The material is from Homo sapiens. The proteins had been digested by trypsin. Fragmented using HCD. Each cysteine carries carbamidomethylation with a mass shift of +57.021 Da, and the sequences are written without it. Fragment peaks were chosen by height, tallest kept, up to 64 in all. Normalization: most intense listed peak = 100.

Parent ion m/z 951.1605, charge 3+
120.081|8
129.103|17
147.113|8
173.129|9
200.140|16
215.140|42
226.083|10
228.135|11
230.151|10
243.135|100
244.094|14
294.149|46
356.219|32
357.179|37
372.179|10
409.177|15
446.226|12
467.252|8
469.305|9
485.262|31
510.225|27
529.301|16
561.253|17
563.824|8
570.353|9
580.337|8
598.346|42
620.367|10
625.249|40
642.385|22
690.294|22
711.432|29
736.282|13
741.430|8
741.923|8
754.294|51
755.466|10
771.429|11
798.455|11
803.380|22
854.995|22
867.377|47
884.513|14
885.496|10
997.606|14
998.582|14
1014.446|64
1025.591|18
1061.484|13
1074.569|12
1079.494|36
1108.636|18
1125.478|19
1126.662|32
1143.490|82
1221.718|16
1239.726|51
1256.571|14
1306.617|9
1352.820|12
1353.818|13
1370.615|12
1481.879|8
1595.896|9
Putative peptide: LEIELLKGETILENIEFLEDTDM[+15.9949]K
Estimated probability: 0.99
Modified residues: oxidation on M23 | Calculated mass: 2850.4460 Da | Precursor mass error: +4.8 ppm | Protein match: Vascular cell adhesion protein 1 (VCAM1, P19320) | Residues: 436-459 | Taxon: Homo sapiens | Observed mass: 2850.460 Da | Order not shown by the fragments: L1-E2, K7-E9
Ion assignments:
* 147.113 = y1
* 294.149 = y2
* 409.177 = y3
* 510.225 = y4
* 625.249 = y5
* 754.294 = y6
* 867.377 = y7
* 1014.446 = y8
* 1143.490 = y9
* 1256.571 = y10
* 1370.615 = y11
* 243.135 = b2
* 356.219 = b3
* 485.262 = b4
* 598.346 = b5
* 711.432 = b6
* 1025.591 = b9
* 563.824 = b10++
* 1239.726 = b11
* 620.367 = b11++
* 1352.820 = b12
* 741.430 = b13++
* 1595.896 = b14
* 798.455 = b14++
* 854.995 = b15++
* 129.103 = y1-H2O
* 230.151 = y2-CH4SO
* 446.226 = y4-CH4SO
* 561.253 = y5-CH4SO
* 690.294 = y6-CH4SO
* 736.282 = y6-H2O
* 803.380 = y7-CH4SO
* 1079.494 = y9-CH4SO
* 1125.478 = y9-H2O
* 1306.617 = y11-CH4SO
* 467.252 = b4-H2O
* 580.337 = b5-H2O
* 1108.636 = b10-H2O
* 1221.718 = b11-H2O
* 215.140 = a2
* 570.353 = a5
* 200.140 = internal NI-CO
* 226.083 = internal EN-H2O
* 228.135 = internal NI
* 244.094 = internal EN
* 357.179 = internal LEN
* 372.179 = internal EIE
* 469.305 = internal IELL
* 120.081 = immonium F
* 1353.818 = b12 isotope